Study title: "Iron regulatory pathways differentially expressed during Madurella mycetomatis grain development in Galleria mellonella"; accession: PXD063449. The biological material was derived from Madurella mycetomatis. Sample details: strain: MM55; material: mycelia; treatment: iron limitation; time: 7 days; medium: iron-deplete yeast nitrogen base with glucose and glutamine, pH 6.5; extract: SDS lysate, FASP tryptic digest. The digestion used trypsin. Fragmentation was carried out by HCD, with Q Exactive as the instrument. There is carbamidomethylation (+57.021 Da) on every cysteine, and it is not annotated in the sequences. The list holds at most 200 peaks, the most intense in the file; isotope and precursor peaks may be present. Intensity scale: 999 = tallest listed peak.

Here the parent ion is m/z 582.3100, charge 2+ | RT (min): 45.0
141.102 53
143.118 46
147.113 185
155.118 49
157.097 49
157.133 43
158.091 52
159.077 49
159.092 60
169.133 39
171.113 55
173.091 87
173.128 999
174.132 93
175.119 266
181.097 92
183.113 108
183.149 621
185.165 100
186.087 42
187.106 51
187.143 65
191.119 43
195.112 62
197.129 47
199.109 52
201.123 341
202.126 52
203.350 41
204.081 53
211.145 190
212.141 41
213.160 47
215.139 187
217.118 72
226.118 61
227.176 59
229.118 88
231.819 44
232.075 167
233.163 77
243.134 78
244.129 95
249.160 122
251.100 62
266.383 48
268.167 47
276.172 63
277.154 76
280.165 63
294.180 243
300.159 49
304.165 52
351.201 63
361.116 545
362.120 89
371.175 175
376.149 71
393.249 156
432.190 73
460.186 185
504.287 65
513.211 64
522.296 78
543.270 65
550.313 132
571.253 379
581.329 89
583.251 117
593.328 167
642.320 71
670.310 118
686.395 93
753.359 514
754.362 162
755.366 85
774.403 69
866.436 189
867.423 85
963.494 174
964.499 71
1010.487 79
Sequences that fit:
1. TVPICAEVFK, 0.99
Mods: only the fixed ones; Elemental formula: C53H86N12O15S; Calculated mass: 1162.6056 Da; Mass error: -0.2 ppm; Share of listed intensity explained: 51%; Cleavages seen: 8 of 9; Protein match: Malate dehydrogenase (MMYC01_200579, A0A175WGL9); Residues: 143-152; Species: Madurella mycetomatis; Peptide ends: one end was not made by the enzyme; Order not shown by the fragments: T1-V2
Interpreted peaks: 147.113 [y1], 173.128 [a2], 174.132 [a2 isotope], 183.113 [b2-H2O], 201.123 [b2], 202.126 [b2 isotope], 276.172 [y2-H2O], 277.154 [y2-NH3], 280.165 [b3-H2O], 294.180 [y2], 361.116 [internal-CAE], 362.120 [internal-CAE isotope], 371.175 [internal-PIC], 393.249 [y3], 460.186 [internal-CAEV], 522.296 [y4], 571.253 [internal-PICAE], 593.328 [y5], 753.359 [y6], 754.362 [y6 isotope], 755.366 [y6 2nd isotope], 866.436 [y7], 963.494 [y8], 964.499 [y8 isotope]